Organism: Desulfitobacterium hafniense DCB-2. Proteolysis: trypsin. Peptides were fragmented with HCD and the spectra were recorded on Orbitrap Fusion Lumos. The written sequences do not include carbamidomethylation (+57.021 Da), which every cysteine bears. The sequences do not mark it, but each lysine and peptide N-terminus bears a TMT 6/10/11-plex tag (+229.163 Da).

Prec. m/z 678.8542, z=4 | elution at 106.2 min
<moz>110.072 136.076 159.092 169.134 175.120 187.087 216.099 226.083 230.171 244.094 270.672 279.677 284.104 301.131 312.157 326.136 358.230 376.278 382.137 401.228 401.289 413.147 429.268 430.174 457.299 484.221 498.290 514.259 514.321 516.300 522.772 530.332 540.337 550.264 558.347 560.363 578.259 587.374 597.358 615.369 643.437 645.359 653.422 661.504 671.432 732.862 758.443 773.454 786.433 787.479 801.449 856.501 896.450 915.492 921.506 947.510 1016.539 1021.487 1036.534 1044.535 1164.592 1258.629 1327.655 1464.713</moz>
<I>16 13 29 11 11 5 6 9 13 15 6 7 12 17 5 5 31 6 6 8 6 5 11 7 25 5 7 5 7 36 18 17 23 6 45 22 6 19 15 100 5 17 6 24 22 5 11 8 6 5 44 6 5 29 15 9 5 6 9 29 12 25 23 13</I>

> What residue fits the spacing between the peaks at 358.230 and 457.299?
gap=99.069; residue=valine (V); residue mass=99.068

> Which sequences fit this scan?
QVTLPVDEHHYQDYLDEILR (very strong, 99%)

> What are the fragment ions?
558.347 [b3] | 358.230 [b1] | 457.299 [b2] | 1327.655 [y10] | 540.337 [b3-H2O] | 671.432 [b4] | 645.359 [y5] | 530.332 [y4] | 110.072 [imm(H)] | 921.506 [y7] | 1464.713 [y11] | 230.171 [intact tag] | 136.076 [imm(Y)] | 1164.592 [y9] | 175.120 [y1] | 758.443 [y6] | 1036.534 [y8] | 653.422 [b4-H2O] | 578.259 [internal-PVDEH] | 401.289 [y3] | 1021.487 [y16++] | 382.137 [internal-DEH] | 896.450 [b13++] | 312.157 [internal-PVD] | 732.862 [y11++] | 643.437 [a4]

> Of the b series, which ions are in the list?
b1, b2, b3, b4 and b13.

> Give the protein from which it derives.
PEGA domain-containing protein (Dhaf_4294, B8FUM9), residues 150 to 169.